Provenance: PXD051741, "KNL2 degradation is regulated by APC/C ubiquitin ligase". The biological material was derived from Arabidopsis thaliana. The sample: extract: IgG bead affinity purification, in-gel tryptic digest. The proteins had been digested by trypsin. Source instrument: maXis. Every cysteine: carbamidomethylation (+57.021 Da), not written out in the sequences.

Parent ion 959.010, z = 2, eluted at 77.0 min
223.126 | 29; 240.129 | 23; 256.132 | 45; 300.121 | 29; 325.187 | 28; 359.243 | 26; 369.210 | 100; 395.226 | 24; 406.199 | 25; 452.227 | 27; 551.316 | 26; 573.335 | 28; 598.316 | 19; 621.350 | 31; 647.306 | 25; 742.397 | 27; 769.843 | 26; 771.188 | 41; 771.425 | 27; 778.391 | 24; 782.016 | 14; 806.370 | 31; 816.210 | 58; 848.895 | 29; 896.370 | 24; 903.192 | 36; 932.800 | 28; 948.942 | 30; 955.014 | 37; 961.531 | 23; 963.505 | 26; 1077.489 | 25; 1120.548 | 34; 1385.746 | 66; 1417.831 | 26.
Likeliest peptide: [+26.0157]-TQIYDPSEMIQIIAIR (35%)
Fragment assignments:
223.126 | 29 n/a; 240.129 | 23 n/a; 256.132 | 45 b2; 300.121 | 29 int. DPS; 325.187 | 28 n/a; 359.243 | 26 y3; 369.210 | 100 b3; 395.226 | 24 n/a; 406.199 | 25 n/a; 452.227 | 27 n/a; 551.316 | 26 n/a; 573.335 | 28 n/a; 598.316 | 19 n/a; 621.350 | 31 n/a; 647.306 | 25 b5; 742.397 | 27 n/a; 769.843 | 26 n/a; 771.188 | 41 n/a; 771.425 | 27 n/a; 778.391 | 24 n/a; 782.016 | 14 n/a; 806.370 | 31 n/a; 816.210 | 58 n/a; 848.895 | 29 n/a; 896.370 | 24 n/a; 903.192 | 36 n/a; 932.800 | 28 n/a; 948.942 | 30 n/a; 955.014 | 37 n/a; 961.531 | 23 n/a; 963.505 | 26 n/a; 1077.489 | 25 n/a; 1120.548 | 34 n/a; 1385.746 | 66 y12; 1417.831 | 26 n/a.